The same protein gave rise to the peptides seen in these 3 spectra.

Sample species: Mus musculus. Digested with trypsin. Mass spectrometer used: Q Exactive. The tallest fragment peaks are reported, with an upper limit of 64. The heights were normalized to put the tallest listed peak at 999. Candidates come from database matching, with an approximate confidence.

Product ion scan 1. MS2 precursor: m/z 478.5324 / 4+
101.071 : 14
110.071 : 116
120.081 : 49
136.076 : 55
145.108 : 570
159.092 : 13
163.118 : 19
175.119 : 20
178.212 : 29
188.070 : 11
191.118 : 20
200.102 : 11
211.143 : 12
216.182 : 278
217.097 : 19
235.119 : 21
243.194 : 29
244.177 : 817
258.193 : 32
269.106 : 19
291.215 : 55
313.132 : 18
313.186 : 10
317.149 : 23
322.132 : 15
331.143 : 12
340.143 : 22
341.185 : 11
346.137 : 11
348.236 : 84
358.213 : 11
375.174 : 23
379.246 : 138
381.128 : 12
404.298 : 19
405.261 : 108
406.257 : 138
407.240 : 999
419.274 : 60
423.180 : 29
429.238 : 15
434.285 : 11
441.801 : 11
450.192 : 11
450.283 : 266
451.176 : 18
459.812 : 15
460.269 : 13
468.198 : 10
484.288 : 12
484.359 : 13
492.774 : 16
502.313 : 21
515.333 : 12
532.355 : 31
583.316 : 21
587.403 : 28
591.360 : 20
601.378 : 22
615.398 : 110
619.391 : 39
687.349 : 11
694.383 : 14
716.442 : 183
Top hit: (+144.10)-LFPLIQAMHPSLAGK(+144.10) - 99%
Matched peaks:
101.071 : 14 = imm(Q)
110.071 : 116 = imm(H)
120.081 : 49 = imm(F)
136.076 : 55 = ?
145.108 : 570 = whole tag
159.092 : 13 = ?
163.118 : 19 = ?
175.119 : 20 = ?
178.212 : 29 = ?
188.070 : 11 = ?
191.118 : 20 = ?
200.102 : 11 = ?
211.143 : 12 = ?
216.182 : 278 = ?
217.097 : 19 = ?
235.119 : 21 = ?
243.194 : 29 = ?
244.177 : 817 = ?
258.193 : 32 = b1
269.106 : 19 = ?
291.215 : 55 = y1
313.132 : 18 = ?
313.186 : 10 = ?
317.149 : 23 = ?
322.132 : 15 = ?
331.143 : 12 = ?
340.143 : 22 = ?
341.185 : 11 = ?
346.137 : 11 = ?
348.236 : 84 = y2
358.213 : 11 = ?
375.174 : 23 = ?
379.246 : 138 = ?
381.128 : 12 = ?
404.298 : 19 = ?
405.261 : 108 = b2
406.257 : 138 = ?
407.240 : 999 = ?
419.274 : 60 = y3
423.180 : 29 = ?
429.238 : 15 = ?
434.285 : 11 = ?
441.801 : 11 = ?
450.192 : 11 = ?
450.283 : 266 = ?
451.176 : 18 = ?
459.812 : 15 = ?
460.269 : 13 = ?
468.198 : 10 = ?
484.288 : 12 = ?
484.359 : 13 = ?
492.774 : 16 = y8²⁺
502.313 : 21 = b3
515.333 : 12 = y4-NH3
532.355 : 31 = y4
583.316 : 21 = y10-H2O²⁺
587.403 : 28 = a4
591.360 : 20 = ?
601.378 : 22 = y5-H2O
615.398 : 110 = b4
619.391 : 39 = y5
687.349 : 11 = ?
694.383 : 14 = ?
716.442 : 183 = y6

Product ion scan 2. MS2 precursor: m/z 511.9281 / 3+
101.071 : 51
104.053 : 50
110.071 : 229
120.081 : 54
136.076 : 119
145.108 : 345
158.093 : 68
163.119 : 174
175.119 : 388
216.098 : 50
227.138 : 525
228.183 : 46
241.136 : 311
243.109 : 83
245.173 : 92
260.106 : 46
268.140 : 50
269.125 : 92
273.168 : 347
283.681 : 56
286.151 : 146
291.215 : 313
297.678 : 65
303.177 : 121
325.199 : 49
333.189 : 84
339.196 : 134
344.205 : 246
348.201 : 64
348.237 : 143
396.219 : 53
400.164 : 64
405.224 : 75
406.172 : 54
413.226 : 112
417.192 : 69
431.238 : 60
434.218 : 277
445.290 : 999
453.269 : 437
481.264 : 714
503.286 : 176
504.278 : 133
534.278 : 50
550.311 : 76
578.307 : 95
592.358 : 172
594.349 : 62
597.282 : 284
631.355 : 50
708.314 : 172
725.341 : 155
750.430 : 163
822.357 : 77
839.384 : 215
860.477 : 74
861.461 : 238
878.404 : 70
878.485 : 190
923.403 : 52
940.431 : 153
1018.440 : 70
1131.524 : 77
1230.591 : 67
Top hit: (+144.10)-QAHLTNQYMQR - 99%
Matched peaks:
101.071 : 51 = imm(Q)
104.053 : 50 = imm(M)
110.071 : 229 = imm(H)
120.081 : 54 = ?
136.076 : 119 = imm(Y)
145.108 : 345 = whole tag
158.093 : 68 = y1-NH3
163.119 : 174 = ?
175.119 : 388 = y1
216.098 : 50 = int. TN
227.138 : 525 = ?
228.183 : 46 = ?
241.136 : 311 = b3²⁺
243.109 : 83 = int. NQ
245.173 : 92 = a1
260.106 : 46 = int. MQ
268.140 : 50 = ?
269.125 : 92 = ?
273.168 : 347 = b1
283.681 : 56 = ?
286.151 : 146 = y2-NH3
291.215 : 313 = ?
297.678 : 65 = b4²⁺
303.177 : 121 = y2
325.199 : 49 = ?
333.189 : 84 = ?
339.196 : 134 = b5-H2O²⁺
344.205 : 246 = b2
348.201 : 64 = b5²⁺
348.237 : 143 = ?
396.219 : 53 = b6-H2O²⁺
400.164 : 64 = ?
405.224 : 75 = b6²⁺
406.172 : 54 = int. NQY
413.226 : 112 = ?
417.192 : 69 = y3-NH3
431.238 : 60 = ?
434.218 : 277 = y3
445.290 : 999 = ?
453.269 : 437 = a3
481.264 : 714 = b3
503.286 : 176 = ?
504.278 : 133 = ?
534.278 : 50 = ?
550.311 : 76 = ?
578.307 : 95 = ?
592.358 : 172 = ?
594.349 : 62 = b4
597.282 : 284 = y4
631.355 : 50 = ?
708.314 : 172 = y5-NH3
725.341 : 155 = y5
750.430 : 163 = ?
822.357 : 77 = y6-NH3
839.384 : 215 = y6
860.477 : 74 = ?
861.461 : 238 = ?
878.404 : 70 = ?
878.485 : 190 = ?
923.403 : 52 = y7-NH3
940.431 : 153 = y7
1018.440 : 70 = ?
1131.524 : 77 = ?
1230.591 : 67 = ?

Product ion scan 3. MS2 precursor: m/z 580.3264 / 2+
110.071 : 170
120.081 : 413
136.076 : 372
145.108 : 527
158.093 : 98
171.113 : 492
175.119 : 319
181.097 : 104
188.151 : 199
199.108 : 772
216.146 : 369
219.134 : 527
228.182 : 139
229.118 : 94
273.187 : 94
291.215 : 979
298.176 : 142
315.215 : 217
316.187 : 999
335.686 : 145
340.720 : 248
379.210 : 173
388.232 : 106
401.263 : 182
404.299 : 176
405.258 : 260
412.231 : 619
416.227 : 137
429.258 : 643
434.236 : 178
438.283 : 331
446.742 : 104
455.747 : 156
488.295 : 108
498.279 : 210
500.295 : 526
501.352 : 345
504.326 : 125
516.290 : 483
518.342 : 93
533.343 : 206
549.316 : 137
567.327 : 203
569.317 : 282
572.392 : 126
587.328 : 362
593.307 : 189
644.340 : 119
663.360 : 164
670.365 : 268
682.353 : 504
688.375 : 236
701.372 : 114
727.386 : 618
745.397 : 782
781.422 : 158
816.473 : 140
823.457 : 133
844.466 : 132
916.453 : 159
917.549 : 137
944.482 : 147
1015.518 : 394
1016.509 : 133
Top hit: (+144.10)-AVNSATGVPTV - 99%
Matched peaks:
110.071 : 170 = ?
120.081 : 413 = ?
136.076 : 372 = ?
145.108 : 527 = whole tag
158.093 : 98 = ?
171.113 : 492 = ?
175.119 : 319 = ?
181.097 : 104 = ?
188.151 : 199 = a1
199.108 : 772 = ?
216.146 : 369 = b1
219.134 : 527 = y2
228.182 : 139 = ?
229.118 : 94 = ?
273.187 : 94 = ?
291.215 : 979 = ?
298.176 : 142 = y3-H2O
315.215 : 217 = b2
316.187 : 999 = y3
335.686 : 145 = ?
340.720 : 248 = ?
379.210 : 173 = ?
388.232 : 106 = ?
401.263 : 182 = a3
404.299 : 176 = ?
405.258 : 260 = ?
412.231 : 619 = b3-NH3
416.227 : 137 = ?
429.258 : 643 = b3
434.236 : 178 = ?
438.283 : 331 = ?
446.742 : 104 = ?
455.747 : 156 = ?
488.295 : 108 = a4
498.279 : 210 = b4-H2O
500.295 : 526 = ?
501.352 : 345 = ?
504.326 : 125 = ?
516.290 : 483 = b4
518.342 : 93 = ?
533.343 : 206 = ?
549.316 : 137 = ?
567.327 : 203 = ?
569.317 : 282 = b5-H2O
572.392 : 126 = ?
587.328 : 362 = b5
593.307 : 189 = ?
644.340 : 119 = ?
663.360 : 164 = ?
670.365 : 268 = b6-H2O
682.353 : 504 = ?
688.375 : 236 = b6
701.372 : 114 = ?
727.386 : 618 = b7-H2O
745.397 : 782 = b7
781.422 : 158 = ?
816.473 : 140 = a8
823.457 : 133 = ?
844.466 : 132 = b8
916.453 : 159 = ?
917.549 : 137 = ?
944.482 : 147 = ?
1015.518 : 394 = ?
1016.509 : 133 = ?

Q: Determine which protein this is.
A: Polyadenylate-binding protein 1 (Pabpc1, P29341).

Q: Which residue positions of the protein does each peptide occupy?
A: QAHLTNQYMQR (375-385), LFPLIQAMHPSLAGK (566-580), AVNSATGVPTV (626-636).

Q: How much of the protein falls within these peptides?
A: The protein has 636 residues and they cover 37 of them (6%).